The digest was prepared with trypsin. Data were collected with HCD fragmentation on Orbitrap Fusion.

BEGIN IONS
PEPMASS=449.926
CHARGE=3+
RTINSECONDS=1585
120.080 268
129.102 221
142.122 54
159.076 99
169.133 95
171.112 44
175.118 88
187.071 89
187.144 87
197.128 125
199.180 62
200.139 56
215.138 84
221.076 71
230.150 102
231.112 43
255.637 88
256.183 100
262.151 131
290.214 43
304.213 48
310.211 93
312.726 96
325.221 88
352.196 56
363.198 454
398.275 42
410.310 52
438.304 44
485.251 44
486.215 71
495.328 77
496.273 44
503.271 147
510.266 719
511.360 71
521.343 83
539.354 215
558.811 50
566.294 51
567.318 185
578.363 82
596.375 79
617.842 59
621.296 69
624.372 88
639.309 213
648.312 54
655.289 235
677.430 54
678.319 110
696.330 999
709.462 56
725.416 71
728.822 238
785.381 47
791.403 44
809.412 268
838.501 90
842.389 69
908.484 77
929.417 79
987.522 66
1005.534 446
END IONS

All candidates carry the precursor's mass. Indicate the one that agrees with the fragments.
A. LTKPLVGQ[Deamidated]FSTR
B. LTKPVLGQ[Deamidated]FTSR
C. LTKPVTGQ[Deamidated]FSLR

Pick B, LTKPVLGQ[Deamidated]FTSR. Matches among the b and y ions: 14 for A, 17 for B and 9 for C.

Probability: 99%
Peaks accounted for: y_6+ at 696.330 | y_4+ at 510.266 | y_3+ at 363.198 | y_9+ at 1005.534 | immonium F at 120.080 | y_7+ at 809.412 | b_5+ at 539.354 | y_5+ at 639.309 | y_10++ at 567.318 | y_9++ at 503.271 | y_2+ at 262.151 | b_2-H2O+ at 197.128 | y_6-H2O+ at 678.319 | internal TK at 230.150 | internal GQ[Deamidated]-CO at 159.076 | internal PVL at 310.211 | b_8+ at 838.501 | internal GQ[Deamidated] at 187.071 | y_4++ at 255.637 | b_3-H2O+ at 325.221 | y_1+ at 175.118 | a_2+ at 187.144 | b_2+ at 215.138 | b_5-H2O+ at 521.343 | y_8+ at 908.484 | a_5+ at 511.360 | y_5-H2O+ at 621.296 | y_9-H2O+ at 987.522 | y_11++ at 617.842 | b_7+ at 709.462 | y_10-NH3++ at 558.811 | internal PVLGQ[Deamidated] at 496.273 | internal LG at 171.112 | internal KPVL at 438.304 | y_7-H2O+ at 791.403